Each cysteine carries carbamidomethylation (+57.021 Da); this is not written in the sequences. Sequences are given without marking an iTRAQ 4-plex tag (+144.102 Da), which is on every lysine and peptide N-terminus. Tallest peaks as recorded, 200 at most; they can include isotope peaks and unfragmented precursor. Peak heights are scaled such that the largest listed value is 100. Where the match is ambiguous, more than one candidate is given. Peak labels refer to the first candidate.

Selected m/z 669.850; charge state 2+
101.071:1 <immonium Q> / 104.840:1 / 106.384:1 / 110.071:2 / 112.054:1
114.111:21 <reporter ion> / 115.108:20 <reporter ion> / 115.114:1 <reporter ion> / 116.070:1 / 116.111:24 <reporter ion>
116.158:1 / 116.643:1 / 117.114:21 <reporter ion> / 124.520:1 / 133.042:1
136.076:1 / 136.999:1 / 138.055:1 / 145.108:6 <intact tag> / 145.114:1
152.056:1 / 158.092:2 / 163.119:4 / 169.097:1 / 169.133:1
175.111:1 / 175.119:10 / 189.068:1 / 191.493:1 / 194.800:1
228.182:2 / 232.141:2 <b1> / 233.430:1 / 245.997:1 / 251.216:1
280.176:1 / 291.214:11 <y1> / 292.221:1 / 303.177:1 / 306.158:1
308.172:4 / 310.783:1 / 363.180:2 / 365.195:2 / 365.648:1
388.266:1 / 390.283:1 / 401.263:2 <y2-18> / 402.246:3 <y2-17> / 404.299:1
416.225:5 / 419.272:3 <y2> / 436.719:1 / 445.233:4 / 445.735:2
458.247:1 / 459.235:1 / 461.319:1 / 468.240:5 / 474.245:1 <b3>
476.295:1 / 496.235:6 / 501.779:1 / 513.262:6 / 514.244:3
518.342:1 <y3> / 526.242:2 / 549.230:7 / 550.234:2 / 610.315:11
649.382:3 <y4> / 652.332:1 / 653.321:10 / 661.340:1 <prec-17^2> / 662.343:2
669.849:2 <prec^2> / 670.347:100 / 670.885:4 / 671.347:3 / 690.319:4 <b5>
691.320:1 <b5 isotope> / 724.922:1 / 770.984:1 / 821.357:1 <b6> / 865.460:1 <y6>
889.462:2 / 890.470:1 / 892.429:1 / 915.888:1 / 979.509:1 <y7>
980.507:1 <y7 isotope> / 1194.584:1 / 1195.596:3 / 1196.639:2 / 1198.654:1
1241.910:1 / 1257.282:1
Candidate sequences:
  SQNTDMVQK (99%)
Mods: only the fixed ones; Calculated monoisotopic mass: 1337.6853 Da; Share of listed intensity explained: 35%; Bond coverage: 7 of 8; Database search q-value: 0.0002; Taxon: Mus musculus; Stretches of unproven order: T4-D5

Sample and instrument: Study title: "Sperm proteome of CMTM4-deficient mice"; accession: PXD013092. The sample under study is from Mus musculus. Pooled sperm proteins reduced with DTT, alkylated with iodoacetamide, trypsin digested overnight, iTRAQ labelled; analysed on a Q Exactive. Experimental condition: material: sperm; itraq mix: Cmtm4 knockout and wild type. Enzyme used for proteolysis: trypsin. These spectra were measured on Q Exactive.